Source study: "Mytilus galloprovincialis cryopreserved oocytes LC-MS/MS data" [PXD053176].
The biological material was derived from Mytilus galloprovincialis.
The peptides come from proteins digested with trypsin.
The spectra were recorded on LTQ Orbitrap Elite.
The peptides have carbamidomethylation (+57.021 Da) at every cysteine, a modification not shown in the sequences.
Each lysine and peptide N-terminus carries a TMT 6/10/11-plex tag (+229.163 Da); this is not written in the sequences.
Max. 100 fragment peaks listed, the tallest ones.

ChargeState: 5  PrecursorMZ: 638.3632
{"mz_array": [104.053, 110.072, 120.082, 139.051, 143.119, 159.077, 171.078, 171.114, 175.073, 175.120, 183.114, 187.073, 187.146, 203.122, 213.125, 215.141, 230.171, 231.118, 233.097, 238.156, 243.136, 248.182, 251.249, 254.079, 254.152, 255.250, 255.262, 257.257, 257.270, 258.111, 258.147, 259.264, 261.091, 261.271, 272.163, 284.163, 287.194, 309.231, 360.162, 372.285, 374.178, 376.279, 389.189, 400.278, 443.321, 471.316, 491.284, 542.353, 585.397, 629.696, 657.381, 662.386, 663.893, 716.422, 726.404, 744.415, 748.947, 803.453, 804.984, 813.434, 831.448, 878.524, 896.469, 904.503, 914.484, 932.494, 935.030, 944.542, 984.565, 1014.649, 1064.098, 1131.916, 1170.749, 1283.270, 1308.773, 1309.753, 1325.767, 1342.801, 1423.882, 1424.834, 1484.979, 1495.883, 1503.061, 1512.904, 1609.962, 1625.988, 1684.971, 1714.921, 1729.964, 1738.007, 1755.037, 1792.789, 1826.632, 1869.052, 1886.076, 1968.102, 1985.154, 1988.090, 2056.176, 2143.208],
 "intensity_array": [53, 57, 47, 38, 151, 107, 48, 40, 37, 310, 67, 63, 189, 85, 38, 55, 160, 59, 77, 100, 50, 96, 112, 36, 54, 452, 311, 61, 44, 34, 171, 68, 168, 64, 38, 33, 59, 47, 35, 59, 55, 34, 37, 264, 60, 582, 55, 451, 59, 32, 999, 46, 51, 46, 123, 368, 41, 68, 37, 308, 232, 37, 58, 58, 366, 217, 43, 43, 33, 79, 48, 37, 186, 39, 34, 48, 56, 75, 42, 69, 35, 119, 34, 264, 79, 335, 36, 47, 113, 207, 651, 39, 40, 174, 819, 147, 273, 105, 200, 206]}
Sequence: GLAADSSTISAVMELAVGDRVFVKHR (prob. 0.99)
Modifications: only the fixed ones
Molecular formula: C134[13C]8H237N37[15N]2O41S
Matched intensity: 79%
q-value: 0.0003
Observed mass: 3186.780 Da
Order taken from the database: A16-V17, G18-D19, V21-H25
Annotated peaks: 104.053 is imm(M), 110.072 is imm(H), 120.082 is imm(F), 143.119 is internal-AV-28, 159.077 is internal-SA, 171.114 is internal-AV, 175.073 is internal-SS, 175.120 is y1, 187.073 is internal-AD, 187.146 is internal-TI-28, 203.122 is internal-VM-28, 215.141 is internal-TI, 230.171 is cleaved tag, 231.118 is internal-VM, 233.097 is internal-ME-28, 243.136 is internal-EL, 254.152 is internal-ISA-18, 258.111 is internal-AAD, 258.147 is internal-SAV, 261.091 is internal-ME, 272.163 is internal-ISA, 287.194 is b1, 360.162 is internal-VME, 372.285 is a2, 374.178 is internal-MEL, 389.189 is internal-SAVM, 400.278 is b2, 443.321 is a3, 471.316 is b3, 542.353 is b4, 657.381 is b5, 662.386 is y15(3+), 716.422 is a6, 726.404 is b6-18, 744.415 is b6, 803.453 is a7, 804.984 is y12-17(2+), 813.434 is b7-18, 831.448 is b7, 904.503 is a8, 914.484 is b8-18, 932.494 is b8, 935.030 is y14-17(2+), 984.565 is y15-17(2+), 1014.649 is y6, 1170.749 is y7, 1325.767 is y9-17, 1342.801 is y9, 1424.834 is y10-17, 1495.883 is y11-17, 1512.904 is y11, 1625.988 is y12, 1738.007 is y13-17, 1755.037 is y13, 1869.052 is y14-17, 1886.076 is y14, 1968.102 is y15-17, 1985.154 is y15, 2056.176 is y16, 2143.208 is y17